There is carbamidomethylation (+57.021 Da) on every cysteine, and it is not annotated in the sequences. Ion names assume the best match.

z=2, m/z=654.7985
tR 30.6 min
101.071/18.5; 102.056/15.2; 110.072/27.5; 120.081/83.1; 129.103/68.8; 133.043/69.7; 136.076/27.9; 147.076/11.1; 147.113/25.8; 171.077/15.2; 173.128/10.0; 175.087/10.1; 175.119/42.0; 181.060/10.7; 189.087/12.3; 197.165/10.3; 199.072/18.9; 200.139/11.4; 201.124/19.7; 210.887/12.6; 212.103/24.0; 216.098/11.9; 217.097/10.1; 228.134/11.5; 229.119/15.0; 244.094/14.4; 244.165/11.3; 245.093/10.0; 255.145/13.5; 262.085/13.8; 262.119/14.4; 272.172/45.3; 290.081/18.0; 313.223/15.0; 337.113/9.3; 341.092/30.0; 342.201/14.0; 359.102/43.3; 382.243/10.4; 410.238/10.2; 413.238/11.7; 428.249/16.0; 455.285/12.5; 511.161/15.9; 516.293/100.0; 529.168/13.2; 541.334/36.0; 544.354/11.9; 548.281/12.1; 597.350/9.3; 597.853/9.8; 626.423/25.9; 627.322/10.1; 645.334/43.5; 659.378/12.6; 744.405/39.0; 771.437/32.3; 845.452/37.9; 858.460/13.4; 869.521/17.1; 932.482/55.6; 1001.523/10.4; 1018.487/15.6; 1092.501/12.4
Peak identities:
y(1): 175.119
y(2): 272.172
y(4): 516.293
y(5): 645.334
y(6): 744.405
y(7): 845.452
y(8): 932.482
y(2)-NH3: 255.145
y(5)-H2O: 627.322
b(2)-H2O: 199.072
b(3)-H2O: 359.102
a(1): 102.056
a(2): 189.087
F immonium: 120.081
C(cam) immonium: 133.043
Leading candidate: ESCSTVEPFPR - very strong, 99%
Modifications: only the fixed ones; Error: +0.6 ppm; Share of listed intensity explained: 44%; Residues whose order the peaks leave open: E1-C3, P8-F9

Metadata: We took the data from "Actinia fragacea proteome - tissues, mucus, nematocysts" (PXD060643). Material from Actinia fragacea was analysed. Peptides were generated by digestion with trypsin. These are HCD spectra acquired on Q Exactive HF.